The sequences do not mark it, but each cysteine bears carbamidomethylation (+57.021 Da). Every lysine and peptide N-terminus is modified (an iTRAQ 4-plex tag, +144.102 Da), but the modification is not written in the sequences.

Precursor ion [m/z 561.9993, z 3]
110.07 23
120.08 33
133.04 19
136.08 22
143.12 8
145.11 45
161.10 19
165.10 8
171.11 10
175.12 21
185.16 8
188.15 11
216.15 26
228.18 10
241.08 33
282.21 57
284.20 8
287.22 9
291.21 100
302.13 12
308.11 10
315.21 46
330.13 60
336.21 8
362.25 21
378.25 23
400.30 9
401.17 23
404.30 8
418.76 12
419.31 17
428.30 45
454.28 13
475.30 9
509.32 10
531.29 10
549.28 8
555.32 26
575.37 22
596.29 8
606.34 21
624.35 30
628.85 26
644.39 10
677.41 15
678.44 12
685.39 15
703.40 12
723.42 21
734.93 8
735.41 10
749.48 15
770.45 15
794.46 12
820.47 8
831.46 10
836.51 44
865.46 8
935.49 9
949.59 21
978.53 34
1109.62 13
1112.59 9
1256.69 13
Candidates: {"AVIFCLSADKK": "99%"}
PTMs: only the fixed ones | Matched intensity: 51% | Bond coverage: 10 of 10 | Protein: Destrin (Dstn, Q9R0P5) | Taxon: Mus musculus | Observed mass: 1682.976 Da
Explained peaks:
110.07 23 ?
120.08 33 imm(F)
133.04 19 imm(C(cam))
136.08 22 ?
143.12 8 ?
145.11 45 cleaved tag
161.10 19 ?
165.10 8 ?
171.11 10 ?
175.12 21 ?
185.16 8 ?
188.15 11 a1
216.15 26 b1
228.18 10 ?
241.08 33 ?
282.21 57 y2(2+)
284.20 8 ?
287.22 9 a2
291.21 100 y1
302.13 12 ?
308.11 10 internal FC
315.21 46 b2
330.13 60 ?
336.21 8 ?
362.25 21 ?
378.25 23 ?
400.30 9 a3
401.17 23 ?
404.30 8 ?
418.76 12 y5(2+)
419.31 17 ?
428.30 45 b3
454.28 13 ?
475.30 9 y6(2+)
509.32 10 ?
531.29 10 ?
549.28 8 ?
555.32 26 y7(2+)
575.37 22 b4
596.29 8 ?
606.34 21 ?
624.35 30 ?
628.85 26 y8(2+)
644.39 10 ?
677.41 15 ?
678.44 12 y3
685.39 15 y9(2+)
703.40 12 ?
723.42 21 ?
734.93 8 y10(2+)
735.41 10 ?
749.48 15 y4
770.45 15 ?
794.46 12 ?
820.47 8 ?
831.46 10 ?
836.51 44 y5
865.46 8 ?
935.49 9 ?
949.59 21 y6
978.53 34 ?
1109.62 13 y7
1112.59 9 ?
1256.69 13 y8

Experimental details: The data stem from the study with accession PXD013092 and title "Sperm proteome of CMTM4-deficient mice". The sample was sourced from Mus musculus. Experimental condition: material: sperm; itraq mix: Cmtm4 knockout and wild type. Proteins were proteolysed with trypsin. Tandem mass spectra were obtained on Q Exactive.